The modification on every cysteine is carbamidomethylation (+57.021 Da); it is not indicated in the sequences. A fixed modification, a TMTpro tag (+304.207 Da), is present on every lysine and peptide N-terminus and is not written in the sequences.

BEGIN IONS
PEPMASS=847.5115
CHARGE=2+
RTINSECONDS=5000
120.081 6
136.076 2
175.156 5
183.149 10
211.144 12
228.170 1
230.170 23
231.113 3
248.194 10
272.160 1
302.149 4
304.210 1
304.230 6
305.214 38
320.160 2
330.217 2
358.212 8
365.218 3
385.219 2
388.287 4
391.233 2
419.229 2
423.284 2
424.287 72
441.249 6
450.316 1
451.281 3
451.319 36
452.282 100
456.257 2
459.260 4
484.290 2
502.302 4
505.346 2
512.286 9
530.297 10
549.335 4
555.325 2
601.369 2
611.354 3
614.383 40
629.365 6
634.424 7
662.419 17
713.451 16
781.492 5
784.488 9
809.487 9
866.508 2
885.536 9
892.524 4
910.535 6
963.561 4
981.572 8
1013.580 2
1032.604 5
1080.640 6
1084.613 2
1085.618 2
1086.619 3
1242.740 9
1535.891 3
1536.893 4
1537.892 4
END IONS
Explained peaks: b1+ at 452.282, a1+ at 424.287, y2+ at 614.383, intact tag at 305.214, y1+ at 451.319, b3+ at 662.419, y3+ at 713.451, int. PL at 211.144, int. PL-CO at 183.149, int. PLFTA at 530.297, y4+ at 784.488, y8+ at 1242.740, b4+ at 809.487, y5+ at 885.536, b6+ at 981.572, int. PLF at 358.212, a3+ at 634.424, int. PLFTAV at 629.365, imm. F at 120.081, b5+ at 910.535, b7+ at 1080.640, a4+ at 781.492, y6+ at 1032.604, b2+ at 549.335, int. PLFT at 459.260, b6-H2O+ at 963.561, int. FTA-H2O at 302.149, b5-H2O+ at 892.524, imm. Y at 136.076, int. FTAV at 419.229, int. FTA at 320.160, int. TAV at 272.160
Likeliest peptide: FPLFTAVYK
Confidence: 99%
Modifications: only the fixed ones | Formula: C72[13C]14H130N12[15N]4O18 | Calculated mass: 1693.0100 Da | Precursor mass error: -0.9 ppm | Matched intensity: 79% | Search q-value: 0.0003 | From protein: Glycerol-3-phosphate dehydrogenase [NAD(+)], cytoplasmic (Gpd1, O35077) | Residues: 319-327 | Residues whose order the peaks leave open: none

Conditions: Sampled organism(s): Rattus norvegicus. Experimental condition: material: whole brain. Peptides were generated by digestion with trypsin. Fragmentation: HCD; instrument: Orbitrap Fusion.